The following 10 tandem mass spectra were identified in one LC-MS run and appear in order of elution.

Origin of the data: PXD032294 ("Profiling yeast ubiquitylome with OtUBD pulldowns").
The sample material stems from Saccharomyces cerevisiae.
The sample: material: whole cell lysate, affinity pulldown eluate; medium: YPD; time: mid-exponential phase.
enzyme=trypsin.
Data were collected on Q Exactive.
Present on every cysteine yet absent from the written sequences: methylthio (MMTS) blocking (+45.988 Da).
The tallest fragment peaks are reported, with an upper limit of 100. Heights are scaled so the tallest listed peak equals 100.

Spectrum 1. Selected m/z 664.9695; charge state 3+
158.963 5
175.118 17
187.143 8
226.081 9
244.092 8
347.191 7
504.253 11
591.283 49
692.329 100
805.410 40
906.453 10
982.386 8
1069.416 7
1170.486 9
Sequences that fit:
1. ENNENRNESTLTSNNTR - highly likely
Assigned peaks:
m/z 175.118: y1
m/z 226.081: b2-H2O
m/z 244.092: b2
m/z 504.253: y4
m/z 591.283: y5
m/z 692.329: y6
m/z 805.410: y7
m/z 906.453: y8
m/z 982.386: b8-H2O
m/z 1069.416: b9-H2O

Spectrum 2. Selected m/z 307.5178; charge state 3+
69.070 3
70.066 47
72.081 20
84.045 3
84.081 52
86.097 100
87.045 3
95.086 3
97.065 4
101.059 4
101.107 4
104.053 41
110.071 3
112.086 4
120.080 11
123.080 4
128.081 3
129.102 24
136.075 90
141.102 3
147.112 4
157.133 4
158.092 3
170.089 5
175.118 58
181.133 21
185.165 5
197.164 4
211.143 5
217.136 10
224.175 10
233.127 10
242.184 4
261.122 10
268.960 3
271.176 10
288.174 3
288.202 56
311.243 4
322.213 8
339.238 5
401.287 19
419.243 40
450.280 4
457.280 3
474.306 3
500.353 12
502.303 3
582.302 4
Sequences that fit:
1. KLPYMIR - almost certain
Assigned peaks:
m/z 70.066: Imm-P
m/z 84.081: Imm-K-NH3
m/z 86.097: Imm-L/I
m/z 101.107: a1
m/z 104.053: Imm-M
m/z 112.086: Imm-R-NH3
m/z 136.075: Imm-Y
m/z 158.092: y1-NH3
m/z 175.118: y1
m/z 211.143: int(LP)
m/z 224.175: b2-H2O
m/z 233.127: int(PY-CO)
m/z 242.184: b2
m/z 261.122: int(PY)
m/z 271.176: y2-NH3
m/z 288.202: y2
m/z 311.243: a3
m/z 322.213: b3-NH3
m/z 339.238: b3
m/z 419.243: y3
m/z 474.306: a4
m/z 502.303: b4
m/z 582.302: y4

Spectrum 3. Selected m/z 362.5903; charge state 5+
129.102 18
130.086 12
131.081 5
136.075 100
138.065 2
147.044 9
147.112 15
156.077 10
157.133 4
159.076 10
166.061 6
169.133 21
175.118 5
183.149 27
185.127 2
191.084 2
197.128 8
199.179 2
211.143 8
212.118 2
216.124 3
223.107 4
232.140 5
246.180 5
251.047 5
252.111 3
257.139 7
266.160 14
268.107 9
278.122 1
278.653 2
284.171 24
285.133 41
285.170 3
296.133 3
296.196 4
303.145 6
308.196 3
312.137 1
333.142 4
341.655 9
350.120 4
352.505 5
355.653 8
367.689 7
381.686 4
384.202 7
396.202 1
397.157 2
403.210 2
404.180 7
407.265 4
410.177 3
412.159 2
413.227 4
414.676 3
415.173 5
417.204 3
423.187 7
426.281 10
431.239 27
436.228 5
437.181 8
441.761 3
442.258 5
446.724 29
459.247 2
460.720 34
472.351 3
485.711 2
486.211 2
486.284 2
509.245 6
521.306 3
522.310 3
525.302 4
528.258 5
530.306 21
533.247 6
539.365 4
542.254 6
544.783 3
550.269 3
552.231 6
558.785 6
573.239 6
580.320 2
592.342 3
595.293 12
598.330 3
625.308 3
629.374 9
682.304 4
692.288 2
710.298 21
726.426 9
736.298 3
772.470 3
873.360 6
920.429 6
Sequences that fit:
1. YSAHNYHPLPVVFHK - almost certain
Assigned peaks:
m/z 129.102: y1-H2O
m/z 130.086: y1-NH3
m/z 136.075: Imm-Y
m/z 147.112: y1
m/z 216.124: y3²⁺
m/z 223.107: a2
m/z 266.160: y2-H2O
m/z 278.122: b5-H2O²⁺
m/z 284.171: y2
m/z 296.133: int(SAH)
m/z 296.196: int(PVV)
m/z 308.196: int(PLP)
m/z 384.202: int(VFH)
m/z 407.265: int(PLPV)
m/z 410.177: int(SAHN)
m/z 413.227: y3-H2O
m/z 415.173: int(HNY)
m/z 431.239: y3
m/z 437.181: b7²⁺
m/z 485.711: b8²⁺
m/z 486.211: int(AHNY)
m/z 530.306: y4
m/z 533.247: b9-H2O²⁺
m/z 542.254: b9²⁺
m/z 552.231: int(HNYH)
m/z 573.239: b5
m/z 580.320: int(PVVFH)
m/z 629.374: y5
m/z 726.426: y6
m/z 736.298: b6
m/z 873.360: b7

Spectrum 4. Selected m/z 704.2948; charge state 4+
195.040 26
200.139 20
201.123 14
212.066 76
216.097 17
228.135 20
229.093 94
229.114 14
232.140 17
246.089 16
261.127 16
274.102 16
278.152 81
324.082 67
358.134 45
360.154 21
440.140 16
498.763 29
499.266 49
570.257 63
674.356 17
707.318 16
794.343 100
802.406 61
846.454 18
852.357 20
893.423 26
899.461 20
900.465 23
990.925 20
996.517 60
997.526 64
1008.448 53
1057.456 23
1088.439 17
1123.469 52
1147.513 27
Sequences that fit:
1. NNEGSSNMNMNRNDLDDVSHYEMK - highly likely
Assigned peaks:
m/z 212.066: b2-NH3
m/z 229.093: b2
m/z 246.089: int(NM)
m/z 261.127: y2-NH3
m/z 274.102: int(EGS)
m/z 278.152: y2
m/z 358.134: b3
m/z 570.257: y4
m/z 707.318: y5
m/z 794.343: y6
m/z 893.423: y7
m/z 990.925: y16²⁺
m/z 1008.448: y8
m/z 1123.469: y9

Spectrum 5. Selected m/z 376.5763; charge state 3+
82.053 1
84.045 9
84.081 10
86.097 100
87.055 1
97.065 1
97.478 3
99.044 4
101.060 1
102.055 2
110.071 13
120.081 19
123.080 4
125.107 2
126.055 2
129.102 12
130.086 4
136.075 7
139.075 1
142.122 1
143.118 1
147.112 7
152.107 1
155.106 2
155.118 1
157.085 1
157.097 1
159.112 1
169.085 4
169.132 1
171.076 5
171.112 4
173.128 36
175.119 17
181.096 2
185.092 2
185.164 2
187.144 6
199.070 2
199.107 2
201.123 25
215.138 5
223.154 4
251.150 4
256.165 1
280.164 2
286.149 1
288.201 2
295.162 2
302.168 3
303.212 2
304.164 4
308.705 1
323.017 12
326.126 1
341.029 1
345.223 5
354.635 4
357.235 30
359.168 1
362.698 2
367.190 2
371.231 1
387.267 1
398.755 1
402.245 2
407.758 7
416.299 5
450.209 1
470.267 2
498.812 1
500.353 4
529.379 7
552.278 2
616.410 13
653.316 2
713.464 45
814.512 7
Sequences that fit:
1. LSLTPSILKR - almost certain
Assigned peaks:
m/z 84.081: Imm-K-NH3
m/z 86.097: Imm-L/I
m/z 152.107: y2²⁺
m/z 157.097: int(PS-CO)
m/z 171.112: int(TP-CO)
m/z 173.128: a2
m/z 175.119: y1
m/z 181.096: int(TP-H2O)
m/z 185.092: int(PS)
m/z 187.144: int(LT-CO)
m/z 199.107: int(TP)
m/z 201.123: b2
m/z 215.138: int(LT)
m/z 302.168: int(SLT)
m/z 303.212: y2
m/z 308.705: y5²⁺
m/z 357.235: y6²⁺
m/z 398.755: y7-H2O²⁺
m/z 407.758: y7²⁺
m/z 416.299: y3
m/z 498.812: y9-H2O²⁺
m/z 529.379: y4
m/z 616.410: y5
m/z 713.464: y6
m/z 814.512: y7

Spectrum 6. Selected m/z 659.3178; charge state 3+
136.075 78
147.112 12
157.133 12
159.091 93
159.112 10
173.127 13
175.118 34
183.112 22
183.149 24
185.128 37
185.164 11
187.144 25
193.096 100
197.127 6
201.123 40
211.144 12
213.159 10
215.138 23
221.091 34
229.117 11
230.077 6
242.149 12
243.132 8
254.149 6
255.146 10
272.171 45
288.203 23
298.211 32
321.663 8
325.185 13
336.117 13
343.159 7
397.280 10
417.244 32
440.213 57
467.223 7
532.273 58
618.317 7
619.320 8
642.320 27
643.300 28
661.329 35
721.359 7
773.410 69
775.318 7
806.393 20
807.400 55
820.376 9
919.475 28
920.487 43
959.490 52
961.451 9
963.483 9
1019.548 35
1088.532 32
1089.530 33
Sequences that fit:
1. GYDPLNDIEWLQDEIR - almost certain
Assigned peaks:
m/z 136.075: Imm-Y
m/z 159.091: Imm-W
m/z 175.118: y1
m/z 183.149: int(PL-CO)
m/z 193.096: a2
m/z 201.123: int(DI-CO)
m/z 211.144: int(PL)
m/z 215.138: int(IE-CO)
m/z 221.091: b2
m/z 229.117: int(DI)
m/z 230.077: int(ND)
m/z 242.149: int(LQ)
m/z 243.132: int(IE)
m/z 288.203: y2
m/z 321.663: y5-H2O²⁺
m/z 325.185: int(PLN)
m/z 336.117: b3
m/z 343.159: int(LND)
m/z 417.244: y3
m/z 440.213: int(DPLN)
m/z 532.273: y4
m/z 642.320: y5-H2O
m/z 643.300: y5-NH3
m/z 773.410: y6
m/z 775.318: b7
m/z 959.490: y7
m/z 1088.532: y8
m/z 1089.530: y8+i

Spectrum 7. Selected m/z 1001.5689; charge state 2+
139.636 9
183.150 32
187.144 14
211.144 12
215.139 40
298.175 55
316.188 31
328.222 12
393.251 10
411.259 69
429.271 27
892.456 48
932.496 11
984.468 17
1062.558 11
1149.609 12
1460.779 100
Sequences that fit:
1. TITILPITSGLPVEAFAMK - highly likely
Assigned peaks:
m/z 183.150: int(LP-CO)
m/z 187.144: a2
m/z 211.144: int(LP)
m/z 215.139: b2
m/z 298.175: b3-H2O
m/z 316.188: b3
m/z 328.222: int(ITI)
m/z 411.259: b4-H2O
m/z 429.271: b4
m/z 892.456: y8
m/z 1062.558: y10
m/z 1149.609: y11
m/z 1460.779: y14

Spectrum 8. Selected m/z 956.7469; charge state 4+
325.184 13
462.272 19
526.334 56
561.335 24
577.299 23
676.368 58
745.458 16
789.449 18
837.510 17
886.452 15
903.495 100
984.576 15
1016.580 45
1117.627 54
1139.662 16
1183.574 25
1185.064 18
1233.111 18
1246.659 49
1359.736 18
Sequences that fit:
1. KQGVLPLTFANESDYDKISSGDVLETLNLVDMIAK - highly likely
Assigned peaks:
m/z 462.272: y4
m/z 526.334: b5
m/z 577.299: y5
m/z 676.368: y6
m/z 789.449: y7
m/z 837.510: b8
m/z 903.495: y8
m/z 984.576: b9
m/z 1016.580: y9
m/z 1117.627: y10
m/z 1183.574: b22²⁺
m/z 1233.111: b23²⁺
m/z 1246.659: y11
m/z 1359.736: y12

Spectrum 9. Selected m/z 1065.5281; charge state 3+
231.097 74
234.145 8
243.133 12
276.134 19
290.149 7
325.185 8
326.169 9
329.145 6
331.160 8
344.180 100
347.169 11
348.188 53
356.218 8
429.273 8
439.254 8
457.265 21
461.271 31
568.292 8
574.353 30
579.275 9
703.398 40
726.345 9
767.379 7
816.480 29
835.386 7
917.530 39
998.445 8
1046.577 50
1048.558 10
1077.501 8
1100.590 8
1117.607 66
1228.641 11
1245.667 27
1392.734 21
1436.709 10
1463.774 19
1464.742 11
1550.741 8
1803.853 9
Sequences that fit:
1. TELIESEQFFKDTYAFQAETIELLNSK - almost certain
Assigned peaks:
m/z 231.097: b2
m/z 234.145: y2
m/z 243.133: int(EL)
m/z 276.134: int(QF)
m/z 326.169: b3-H2O
m/z 329.145: int(QAE)
m/z 331.160: y3-NH3
m/z 344.180: b3
m/z 347.169: int(AFQ)
m/z 348.188: y3
m/z 356.218: int(ELI)
m/z 429.273: a4
m/z 439.254: b4-H2O
m/z 457.265: b4
m/z 461.271: y4
m/z 568.292: b5-H2O
m/z 574.353: y5
m/z 703.398: y6
m/z 816.480: y7
m/z 917.530: y8
m/z 1046.577: y9
m/z 1077.501: b9
m/z 1100.590: y10-NH3
m/z 1117.607: y10
m/z 1228.641: y11-NH3
m/z 1245.667: y11
m/z 1392.734: y12
m/z 1463.774: y13
m/z 1550.741: b13-H2O

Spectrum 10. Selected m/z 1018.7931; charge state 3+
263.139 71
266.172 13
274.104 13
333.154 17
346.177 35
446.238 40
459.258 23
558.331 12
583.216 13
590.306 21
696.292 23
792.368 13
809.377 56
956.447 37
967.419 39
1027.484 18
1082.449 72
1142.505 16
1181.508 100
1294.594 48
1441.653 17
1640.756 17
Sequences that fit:
1. ENSHDLIFADGESPTFIVDCLDNLESK - highly likely
Assigned peaks:
m/z 274.104: int(GES)
m/z 346.177: int(PTF)
m/z 459.258: int(PTFI)
m/z 583.216: b5
m/z 590.306: y5
m/z 696.292: b6
m/z 809.377: b7
m/z 956.447: b8
m/z 967.419: y8
m/z 1027.484: b9
m/z 1082.449: y9
m/z 1142.505: b10
m/z 1181.508: y10
m/z 1294.594: y11
m/z 1441.653: y12